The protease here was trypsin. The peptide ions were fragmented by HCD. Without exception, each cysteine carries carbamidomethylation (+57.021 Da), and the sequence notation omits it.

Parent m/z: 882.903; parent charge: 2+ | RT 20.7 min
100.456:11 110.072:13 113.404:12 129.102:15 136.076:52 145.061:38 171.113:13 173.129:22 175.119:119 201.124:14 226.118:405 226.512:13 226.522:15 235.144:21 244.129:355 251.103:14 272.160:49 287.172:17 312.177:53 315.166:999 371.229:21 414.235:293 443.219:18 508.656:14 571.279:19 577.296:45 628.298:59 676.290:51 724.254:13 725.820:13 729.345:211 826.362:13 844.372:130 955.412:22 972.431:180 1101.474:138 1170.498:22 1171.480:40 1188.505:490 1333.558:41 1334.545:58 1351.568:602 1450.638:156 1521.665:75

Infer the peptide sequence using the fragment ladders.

Converting the precursor at m/z 882.903 (2+) to neutral mass gives 1763.791 Da.

Stepping through the y ions from the C-terminus, beginning from water plus a proton (19.018):
y1 175.119: +156.101 = R
y2 312.177: +137.058 = H
y3 443.219: +131.042 = M
y4 571.279: +128.060 = Q
y5 628.298: +57.019 = G
y6 729.345: +101.047 = T
y7 844.372: +115.027 = D
y8 972.431: +128.059 = Q
y9 1101.474: +129.043 = E
y10 1188.505: +87.031 = S
y11 1351.568: +163.063 = Y
y12 1450.638: +99.070 = V
y13 1521.665: +71.027 = A
Last y ion to MH+: 243.13 = a gap consistent with D + K, or R + S

With a proton (1.007) as the starting point, the b ladder from the N-terminus reads:
b? 145.061: +144.054 = a gap consistent with G + S
b? 244.129: +99.068 = V
b? 315.166: +71.037 = A
b? 414.235: +99.069 = V
b? 577.296: +163.061 = Y

So far the sequence reads [144.054 Da]VAVYSEQDTGQMHR, with masses in place of the unread parts.

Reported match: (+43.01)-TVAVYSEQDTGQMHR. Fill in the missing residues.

The gap of 144.054 is (+43.01)-T, calculated 144.053.
The peptide's calculated mass is 1763.790 Da.

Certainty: 90%
Fragment annotation: 175.12 y1; 312.18 y2; 443.22 y3; 571.28 y4; 628.30 y5; 729.35 y6; 844.37 y7; 972.43 y8; 1101.47 y9; 1188.51 y10; 1351.57 y11; 676.29 y11++; 1450.64 y12; 725.82 y12++; 1521.67 y13; 145.06 b1; 244.13 b2; 315.17 b3; 414.24 b4; 577.30 b5; 826.36 y7-H2O; 955.41 y8-NH3; 1170.50 y10-H2O; 1171.48 y10-NH3; 1333.56 y11-H2O; 1334.55 y11-NH3; 226.12 b2-H2O; 287.17 a3; 171.11 internal-VA; 251.10 internal-YS; 110.07 H immonium; 136.08 Y immonium